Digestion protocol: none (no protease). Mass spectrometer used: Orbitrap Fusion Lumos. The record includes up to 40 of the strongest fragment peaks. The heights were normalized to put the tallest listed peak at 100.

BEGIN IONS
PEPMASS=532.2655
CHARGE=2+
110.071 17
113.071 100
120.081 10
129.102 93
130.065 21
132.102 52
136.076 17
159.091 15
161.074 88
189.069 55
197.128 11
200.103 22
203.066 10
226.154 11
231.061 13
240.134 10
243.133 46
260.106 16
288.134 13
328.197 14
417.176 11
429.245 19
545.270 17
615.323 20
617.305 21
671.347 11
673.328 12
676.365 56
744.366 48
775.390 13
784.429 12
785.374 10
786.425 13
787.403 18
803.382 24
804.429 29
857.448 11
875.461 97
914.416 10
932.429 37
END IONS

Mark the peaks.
{"y1+": 132.102, "Imm-W": 159.091, "a2+": 161.074, "b2+": 189.069, "int. AQ": 200.103, "y2-H2O+": 243.133, "b3+": 260.106, "int. TW": 288.134, "int. AQK": 328.197, "int. TWE": 417.176, "int. AQKT": 429.245, "int. KTWE": 545.270, "b6+": 617.305, "y5+": 676.365, "a7+": 775.390, "b7-H2O+": 785.374, "y6-NH3+": 787.403, "b7+": 803.382, "y6+": 804.429, "y7-H2O+": 857.448, "y7+": 875.461, "b8-H2O+": 914.416, "b8+": 932.429}

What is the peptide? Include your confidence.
{"GMAQKTWEL": "99%"}

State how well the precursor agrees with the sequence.
Taking 532.2657 as the calculated m/z, the error equals -0.3 ppm.

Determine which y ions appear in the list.
y1, y5, y6 and y7.

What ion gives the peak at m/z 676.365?
At m/z 676.365 the ion is y5+, which denotes the last 5 residues (KTWEL), charge 1+.